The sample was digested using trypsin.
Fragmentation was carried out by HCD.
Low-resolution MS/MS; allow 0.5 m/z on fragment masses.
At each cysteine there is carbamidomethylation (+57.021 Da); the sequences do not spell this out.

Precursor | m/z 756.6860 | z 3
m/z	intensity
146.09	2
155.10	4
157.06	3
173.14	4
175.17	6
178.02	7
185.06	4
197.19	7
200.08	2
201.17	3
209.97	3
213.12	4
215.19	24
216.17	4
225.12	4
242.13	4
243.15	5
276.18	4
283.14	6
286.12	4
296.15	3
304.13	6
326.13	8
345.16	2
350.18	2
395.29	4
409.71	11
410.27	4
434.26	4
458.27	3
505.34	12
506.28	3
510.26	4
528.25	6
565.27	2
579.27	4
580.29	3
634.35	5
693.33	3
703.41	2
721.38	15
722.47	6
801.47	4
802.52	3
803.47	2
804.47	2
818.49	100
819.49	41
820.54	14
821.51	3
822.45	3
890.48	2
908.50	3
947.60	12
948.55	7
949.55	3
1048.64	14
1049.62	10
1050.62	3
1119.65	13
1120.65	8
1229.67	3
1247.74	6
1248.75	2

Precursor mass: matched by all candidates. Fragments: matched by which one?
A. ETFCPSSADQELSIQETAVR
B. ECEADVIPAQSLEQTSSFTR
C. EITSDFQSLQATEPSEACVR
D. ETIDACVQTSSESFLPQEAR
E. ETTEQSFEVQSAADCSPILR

C; EITSDFQSLQATEPSEACVR. b and y ions matched in the spectrum: 5 for A, 3 for B, 15 for C, 2 for D and 2 for E.

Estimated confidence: high
Matched peaks: 175.17: y1, 215.19: a2, 243.15: b2, 326.13: b3-H2O, 409.71: y7++, 434.26: y3, 505.34: y4, 506.28: y4 isotope, 634.35: y5, 693.33: b6, 703.41: y6-H2O, 721.38: y6, 722.47: y6 isotope, 801.47: y7-NH3, 818.49: y7, 819.49: y7 isotope, 890.48: b8-H2O, 908.50: b8, 947.60: y8, 948.55: y8 isotope, 1048.64: y9, 1049.62: y9 isotope, 1119.65: y10, 1120.65: y10 isotope, 1229.67: y11-H2O, 1247.74: y11, 1248.75: y11 isotope